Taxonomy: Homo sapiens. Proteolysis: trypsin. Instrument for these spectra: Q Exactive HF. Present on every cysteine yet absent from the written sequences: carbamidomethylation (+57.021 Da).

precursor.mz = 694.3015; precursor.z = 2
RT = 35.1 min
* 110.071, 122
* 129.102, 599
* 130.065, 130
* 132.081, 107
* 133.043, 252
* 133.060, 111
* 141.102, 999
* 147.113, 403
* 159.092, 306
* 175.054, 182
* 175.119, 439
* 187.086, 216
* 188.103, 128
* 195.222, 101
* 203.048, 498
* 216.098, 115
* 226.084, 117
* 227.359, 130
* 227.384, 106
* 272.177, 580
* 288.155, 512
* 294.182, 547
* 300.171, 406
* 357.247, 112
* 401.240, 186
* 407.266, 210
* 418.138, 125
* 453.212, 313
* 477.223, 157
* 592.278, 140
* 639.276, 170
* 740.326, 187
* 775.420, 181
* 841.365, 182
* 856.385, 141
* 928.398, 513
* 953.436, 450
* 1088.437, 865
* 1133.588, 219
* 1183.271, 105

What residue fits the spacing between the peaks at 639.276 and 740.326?
The gap comes to 101.050. The residue that fits is threonine (T), residue mass 101.048.

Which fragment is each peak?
{"175.119": "y1 +R", "453.212": "y3 +YD", "639.276": "y5 +AD", "740.326": "y6 +T", "841.365": "y7 +T", "928.398": "y8 +S", "1088.437": "y9 +C", "300.171": "b2 +LW", "272.177": "a2", "133.043": "immonium C(cam)", "159.092": "immonium W"}

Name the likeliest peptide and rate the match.
LWCSTTADYDR
Estimated probability: 99%

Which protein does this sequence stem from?
Cation-independent mannose-6-phosphate receptor (IGF2R, P11717), residues 1925 to 1935.

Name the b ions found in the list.
b2.

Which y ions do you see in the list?
y1, y3, y5, y6, y7, y8 and y9.